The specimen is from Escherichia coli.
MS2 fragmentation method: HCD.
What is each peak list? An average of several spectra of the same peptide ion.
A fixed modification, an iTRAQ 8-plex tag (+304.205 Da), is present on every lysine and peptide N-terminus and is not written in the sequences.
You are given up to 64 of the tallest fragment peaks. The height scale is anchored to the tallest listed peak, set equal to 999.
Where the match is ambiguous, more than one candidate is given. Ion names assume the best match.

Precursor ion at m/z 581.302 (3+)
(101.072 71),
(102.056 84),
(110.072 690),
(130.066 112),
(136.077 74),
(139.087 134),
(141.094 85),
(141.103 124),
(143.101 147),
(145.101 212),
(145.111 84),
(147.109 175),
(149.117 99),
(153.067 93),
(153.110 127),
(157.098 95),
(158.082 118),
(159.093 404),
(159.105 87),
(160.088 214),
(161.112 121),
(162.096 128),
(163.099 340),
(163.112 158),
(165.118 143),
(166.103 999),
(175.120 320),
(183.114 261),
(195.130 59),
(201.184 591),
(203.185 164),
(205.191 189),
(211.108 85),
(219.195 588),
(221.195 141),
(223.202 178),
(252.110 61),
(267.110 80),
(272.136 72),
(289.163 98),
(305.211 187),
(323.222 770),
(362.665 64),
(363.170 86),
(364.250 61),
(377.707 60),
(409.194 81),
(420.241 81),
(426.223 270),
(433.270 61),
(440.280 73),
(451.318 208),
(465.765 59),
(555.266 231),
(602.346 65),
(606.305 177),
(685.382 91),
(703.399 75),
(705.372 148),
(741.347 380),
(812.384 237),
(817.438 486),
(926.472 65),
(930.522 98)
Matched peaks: 102.056 imm E, 110.072 imm H, 159.093 imm W, 175.120 y1, 272.136 y2-NH3, 289.163 y2, 305.211 cleaved tag, 362.665 y5-NH3 2+, 409.194 y3-NH3, 426.223 y3, 555.266 y4, 602.346 b3, 685.382 b4-H2O, 703.399 b4, 741.347 y5, 812.384 y6, 817.438 b5, 930.522 b6
Proposed peptide: Q[Gln->pyro-Glu]VSTNLAWEHNR (very high, 99%)
PTMs: cyclisation to pyroglutamate on Q1
Chemical formula: C69[13C]7H116N23[15N]O23
Protein: Agmatinase (speB, P60651)
Protein positions: 61-72
Taxon: Escherichia coli